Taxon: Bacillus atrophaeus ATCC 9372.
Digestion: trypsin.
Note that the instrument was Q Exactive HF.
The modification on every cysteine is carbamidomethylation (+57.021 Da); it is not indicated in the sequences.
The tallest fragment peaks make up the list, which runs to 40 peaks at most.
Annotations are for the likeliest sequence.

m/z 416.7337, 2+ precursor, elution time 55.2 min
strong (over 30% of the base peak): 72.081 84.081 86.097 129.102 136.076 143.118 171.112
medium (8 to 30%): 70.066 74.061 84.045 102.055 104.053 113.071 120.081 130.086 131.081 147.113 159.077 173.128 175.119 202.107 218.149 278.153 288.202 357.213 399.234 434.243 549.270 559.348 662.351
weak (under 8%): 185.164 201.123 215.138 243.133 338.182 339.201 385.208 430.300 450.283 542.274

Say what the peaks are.
147.11: y1 | 278.15: y2 | 434.24: y4 | 549.27: y5 | 662.35: y6 | 171.11: b2 | 129.10: y1-18 | 130.09: y1-17 | 143.12: a2 | 385.21: int VIDG | 72.08: V immonium | 84.08: K-17 immonium | 86.10: L/I immonium | 104.05: M immonium

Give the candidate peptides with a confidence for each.
AVIDGVMK
ID confidence: 0.99

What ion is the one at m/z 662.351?
The peak at m/z 662.351 belongs to y6, i.e. the last 6 residues (IDGVMK), charge 1+.

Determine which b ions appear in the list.
b2.

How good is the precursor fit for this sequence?
Taking 416.7335 as the calculated m/z, the error equals +0.5 ppm.

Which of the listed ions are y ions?
y1, y2, y4, y5 and y6.